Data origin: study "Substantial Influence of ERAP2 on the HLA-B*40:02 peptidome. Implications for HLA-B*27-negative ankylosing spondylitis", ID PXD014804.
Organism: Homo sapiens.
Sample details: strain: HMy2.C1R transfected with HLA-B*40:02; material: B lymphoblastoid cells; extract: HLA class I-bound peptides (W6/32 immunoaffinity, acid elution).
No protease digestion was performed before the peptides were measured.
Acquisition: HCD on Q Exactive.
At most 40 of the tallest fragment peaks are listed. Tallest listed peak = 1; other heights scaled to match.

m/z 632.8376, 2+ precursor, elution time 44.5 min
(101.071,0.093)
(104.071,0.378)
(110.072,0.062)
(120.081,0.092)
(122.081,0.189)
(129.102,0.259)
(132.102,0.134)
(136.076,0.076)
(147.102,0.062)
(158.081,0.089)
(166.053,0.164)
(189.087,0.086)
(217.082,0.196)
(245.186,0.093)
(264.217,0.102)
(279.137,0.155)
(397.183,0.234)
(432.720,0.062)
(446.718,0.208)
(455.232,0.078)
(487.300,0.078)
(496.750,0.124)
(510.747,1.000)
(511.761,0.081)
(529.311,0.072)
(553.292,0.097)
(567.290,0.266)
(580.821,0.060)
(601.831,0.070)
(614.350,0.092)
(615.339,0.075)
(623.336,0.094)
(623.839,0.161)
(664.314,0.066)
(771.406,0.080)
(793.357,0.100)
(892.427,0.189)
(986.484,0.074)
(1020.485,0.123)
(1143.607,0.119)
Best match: GERPSHEVQII - 99%
Chemical formula: C54H89N17O18
Theoretical neutral mass: 1263.6571 Da
Error: +2.8 ppm
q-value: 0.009
Observed mass: 1263.661 Da
Assigned peaks:
(101.071,0.093) (Q immonium)
(104.071,0.378) (n/a)
(110.072,0.062) (H immonium)
(120.081,0.092) (n/a)
(122.081,0.189) (n/a)
(129.102,0.259) (n/a)
(132.102,0.134) (y1)
(136.076,0.076) (n/a)
(147.102,0.062) (n/a)
(158.081,0.089) (n/a)
(166.053,0.164) (n/a)
(189.087,0.086) (n/a)
(217.082,0.196) (n/a)
(245.186,0.093) (y2)
(264.217,0.102) (n/a)
(279.137,0.155) (n/a)
(397.183,0.234) (b7 2+)
(432.720,0.062) (n/a)
(446.718,0.208) (b8 2+)
(455.232,0.078) (n/a)
(487.300,0.078) (n/a)
(496.750,0.124) (n/a)
(510.747,1.000) (b9 2+)
(511.761,0.081) (n/a)
(529.311,0.072) (n/a)
(553.292,0.097) (n/a)
(567.290,0.266) (b10 2+)
(580.821,0.060) (n/a)
(601.831,0.070) (n/a)
(614.350,0.092) (n/a)
(615.339,0.075) (n/a)
(623.336,0.094) (n/a)
(623.839,0.161) (n/a)
(664.314,0.066) (b6)
(771.406,0.080) (n/a)
(793.357,0.100) (b7)
(892.427,0.189) (b8)
(986.484,0.074) (n/a)
(1020.485,0.123) (b9)
(1143.607,0.119) (n/a)